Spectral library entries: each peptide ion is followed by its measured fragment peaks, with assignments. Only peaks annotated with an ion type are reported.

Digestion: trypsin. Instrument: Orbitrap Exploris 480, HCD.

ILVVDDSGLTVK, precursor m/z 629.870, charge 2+
{129.1031, 0.106} = y1-H2O
{147.1140, 0.086} = y1
{171.1503, 0.153} = int VV-CO
{183.1144, 0.028} = int TV-H2O
{185.1654, 0.095} = int LV-CO
{199.1450, 0.063} = int VV
{199.1814, 0.829} = a2
{201.1250, 0.051} = int TV
{213.1614, 0.063} = int LV
{227.1765, 1.000} = b2
{246.1846, 0.030} = y2
{314.1750, 0.026} = int VVD
{326.2445, 0.161} = b3
{347.2300, 0.117} = y3
{460.3187, 0.022} = y4
{517.3373, 0.049} = y5
{604.3699, 0.196} = y6
{719.3975, 0.173} = y7
{816.4213, 0.044} = y8-H2O
{834.4238, 0.643} = y8
{915.4890, 0.026} = y9-H2O
{933.4920, 0.917} = y9
{1014.5390, 0.041} = y10-H2O
{1032.5630, 0.937} = y10
{1145.6443, 0.107} = y11
ID confidence: almost certain

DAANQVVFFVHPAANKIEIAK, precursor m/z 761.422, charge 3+
{101.0715, 0.076} = imm(Q)
{110.0719, 0.252} = imm(H)
{120.0817, 0.090} = imm(F)
{129.1030, 0.138} = y1-H2O
{147.1131, 0.084} = y1
{159.0774, 0.553} = a2
{186.0882, 0.100} = int AN
{187.0725, 0.764} = b2
{218.1509, 0.100} = y2
{228.1351, 0.079} = int QV
{243.1096, 0.213} = int NQ
{247.1456, 0.076} = int VF
{258.1104, 0.254} = b3
{314.1477, 0.124} = int ANQ
{331.2357, 0.103} = y3
{342.1786, 0.116} = int NQV
{372.1536, 0.217} = b4
{384.2070, 0.074} = int FVH
{394.2146, 0.131} = int VFF
{460.2799, 0.077} = y4
{483.1862, 0.135} = b5-NH3
{493.2830, 0.110} = int VVFF
{500.2118, 0.214} = b5
{527.8201, 0.158} = y10++
{531.2737, 0.104} = int FFVH
{582.2536, 0.105} = b6-NH3
{587.3432, 0.084} = y11-H2O++
{596.3506, 0.241} = y11++
{599.2828, 0.088} = b6
{645.8787, 0.062} = y12++
{719.4177, 0.168} = y13++
{719.9172, 0.209} = y13++ 13C
{792.9529, 0.467} = y14++
{842.4895, 0.700} = y15++
{892.0256, 0.419} = y16++
{892.5234, 0.526} = y16++ 13C
{947.5386, 0.145} = y17-NH3++
{956.0519, 0.128} = y17++
{956.5491, 0.188} = y17++ 13C
{1013.0721, 0.150} = y18++
{1013.5708, 0.209} = y18++ 13C
{1048.5935, 0.058} = y19++
{1054.6313, 1.000} = y10
{1191.6930, 0.298} = y11
{1290.7655, 0.074} = y12
ID confidence: almost certain